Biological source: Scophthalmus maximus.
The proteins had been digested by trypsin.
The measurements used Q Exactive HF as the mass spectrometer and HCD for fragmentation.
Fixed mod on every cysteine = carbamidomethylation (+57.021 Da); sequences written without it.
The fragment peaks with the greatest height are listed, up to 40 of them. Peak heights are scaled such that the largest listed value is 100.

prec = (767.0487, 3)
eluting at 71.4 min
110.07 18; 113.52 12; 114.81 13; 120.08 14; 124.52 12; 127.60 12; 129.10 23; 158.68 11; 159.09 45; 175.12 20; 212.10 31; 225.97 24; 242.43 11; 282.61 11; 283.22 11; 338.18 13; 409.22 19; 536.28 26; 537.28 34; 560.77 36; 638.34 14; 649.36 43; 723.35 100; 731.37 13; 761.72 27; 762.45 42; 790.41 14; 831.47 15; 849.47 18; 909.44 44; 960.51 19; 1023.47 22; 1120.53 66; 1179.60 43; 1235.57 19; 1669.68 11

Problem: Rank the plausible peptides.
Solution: GDILHIISQSDPNWWQAYR
Posterior probability: 0.99
Not ruled out: none

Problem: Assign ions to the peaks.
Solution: 723.35 (y5), 1120.53 (y8), 159.09 (Imm-W), 909.44 (y6), 1179.60 (b11), 649.36 (b6), 762.45 (b7), 560.77 (y8^2), 537.28 (y4), 212.10 (internal PN), 536.28 (b5), 1023.47 (y7), 175.12 (y1), 960.51 (b9-17), 409.22 (y3), 1235.57 (y9), 849.47 (b8), 110.07 (Imm-H), 831.47 (b8-18), 338.18 (y2)

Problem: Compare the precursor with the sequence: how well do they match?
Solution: By calculation the m/z is 767.0467, which means an error of +2.7 ppm.

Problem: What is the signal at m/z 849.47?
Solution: m/z 849.47 is assigned as b8, that is, the first 8 residues (GDILHIIS), charge 1+.

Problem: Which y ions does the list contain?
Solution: y1, y2, y3, y4, y5, y6, y7, y8 and y9.

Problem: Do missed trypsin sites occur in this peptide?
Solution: Zero missed sites.